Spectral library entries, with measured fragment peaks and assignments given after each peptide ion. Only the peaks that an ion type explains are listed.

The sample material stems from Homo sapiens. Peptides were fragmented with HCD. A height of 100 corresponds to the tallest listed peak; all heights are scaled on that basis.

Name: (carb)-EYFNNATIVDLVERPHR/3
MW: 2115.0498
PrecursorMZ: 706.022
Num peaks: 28
120.081 36 imm(F)
136.076 83 imm(Y)
145.061 38 a1
173.056 100 b1
175.119 65 y1
215.139 11 internal TI
262.119 13 internal FN
336.119 26 b2
376.162 12 internal FNN
409.230 26 y3
453.767 72 y7 2+
511.281 15 y8 2+
560.814 23 y9 2+
565.331 22 y4
617.355 20 y10 2+
667.880 42 y11 2+
694.395 12 y12-H2O 2+
703.400 39 y12 2+
751.913 15 y13-NH3 2+
760.422 38 y13 2+
808.930 27 y14-NH3 2+
817.442 96 y14 2+
882.463 19 y15-NH3 2+
890.976 68 y15 2+
906.534 15 y7
972.512 39 y16 2+
1004.533 14 y8-NH3
1103.601 16 y9-NH3
Confidence: 99%